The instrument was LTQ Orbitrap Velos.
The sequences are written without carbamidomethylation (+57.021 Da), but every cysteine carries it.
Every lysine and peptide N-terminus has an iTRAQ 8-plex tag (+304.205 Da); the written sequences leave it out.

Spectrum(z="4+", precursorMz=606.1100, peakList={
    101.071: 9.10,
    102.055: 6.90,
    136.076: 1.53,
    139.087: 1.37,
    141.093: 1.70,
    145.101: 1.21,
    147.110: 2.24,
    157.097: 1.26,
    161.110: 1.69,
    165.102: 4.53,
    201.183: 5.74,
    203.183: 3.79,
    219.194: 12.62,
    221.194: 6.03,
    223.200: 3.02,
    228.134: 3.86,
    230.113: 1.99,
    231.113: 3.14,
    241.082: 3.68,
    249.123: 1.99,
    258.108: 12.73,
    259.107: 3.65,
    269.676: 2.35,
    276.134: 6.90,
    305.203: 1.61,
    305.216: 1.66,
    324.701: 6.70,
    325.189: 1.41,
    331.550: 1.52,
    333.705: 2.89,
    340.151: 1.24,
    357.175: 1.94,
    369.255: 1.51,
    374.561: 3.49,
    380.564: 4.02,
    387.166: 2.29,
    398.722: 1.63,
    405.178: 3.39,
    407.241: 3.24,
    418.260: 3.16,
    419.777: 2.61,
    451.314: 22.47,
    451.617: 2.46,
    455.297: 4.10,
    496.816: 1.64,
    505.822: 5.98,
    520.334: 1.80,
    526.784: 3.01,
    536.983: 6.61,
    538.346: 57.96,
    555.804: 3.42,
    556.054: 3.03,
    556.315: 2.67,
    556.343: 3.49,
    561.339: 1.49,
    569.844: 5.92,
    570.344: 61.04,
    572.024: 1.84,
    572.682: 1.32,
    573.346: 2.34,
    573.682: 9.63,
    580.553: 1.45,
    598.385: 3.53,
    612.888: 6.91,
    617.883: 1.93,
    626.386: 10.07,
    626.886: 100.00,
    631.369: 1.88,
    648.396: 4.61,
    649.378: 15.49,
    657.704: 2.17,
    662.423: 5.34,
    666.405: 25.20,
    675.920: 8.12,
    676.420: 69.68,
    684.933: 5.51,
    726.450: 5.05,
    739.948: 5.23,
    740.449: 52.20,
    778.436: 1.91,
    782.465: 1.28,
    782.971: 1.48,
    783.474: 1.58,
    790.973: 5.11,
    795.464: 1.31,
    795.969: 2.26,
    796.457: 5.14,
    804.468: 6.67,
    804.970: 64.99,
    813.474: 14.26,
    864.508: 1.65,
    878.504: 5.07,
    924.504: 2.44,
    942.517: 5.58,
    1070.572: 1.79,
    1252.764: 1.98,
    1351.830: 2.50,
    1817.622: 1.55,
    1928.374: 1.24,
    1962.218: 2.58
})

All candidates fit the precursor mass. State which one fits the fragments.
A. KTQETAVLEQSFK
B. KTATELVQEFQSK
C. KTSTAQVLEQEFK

B. Matched fragment ions of the b and y series: 9 for A, 21 for B and 4 for C.

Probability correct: 99%
Peak identities:
m/z 101.07: Imm-Q
m/z 102.06: Imm-E
m/z 228.13: internal-VQ
m/z 230.11: internal-QE-CO
m/z 258.11: internal-QE
m/z 259.11: internal-QE 13C
m/z 269.68: y_2^2+
m/z 276.13: internal-FQ
m/z 305.22: cleaved tag
m/z 324.70: y_3-H2O^2+
m/z 325.19: y_3-NH3^2+
m/z 333.71: y_3^2+
m/z 357.18: internal-VQE
m/z 369.26: b_1^2+
m/z 387.17: internal-QEF-H2O
m/z 398.72: y_4-NH3^2+
m/z 405.18: internal-QEF
m/z 407.24: y_4^2+
m/z 419.78: b_2^2+
m/z 451.31: y_1
m/z 455.30: b_3^2+
m/z 496.82: b_4-H2O^2+
m/z 505.82: b_4^2+
m/z 520.33: y_2-H2O
m/z 526.78: y_6-H2O^2+
m/z 538.35: y_2
m/z 561.34: b_5-H2O^2+
m/z 570.34: b_5^2+
m/z 617.88: b_6-H2O^2+
m/z 626.89: b_6^2+
m/z 648.40: y_3-H2O
m/z 649.38: y_3-NH3
m/z 666.41: y_3
m/z 676.42: b_7^2+
m/z 740.45: b_8^2+
m/z 795.46: y_4-H2O
m/z 795.97: b_9-H2O^2+
m/z 804.97: b_9^2+
m/z 813.47: y_4
m/z 878.50: b_10^2+
m/z 924.50: y_5-H2O
m/z 942.52: y_5
m/z 1070.57: y_6
m/z 1252.76: b_6
m/z 1351.83: b_7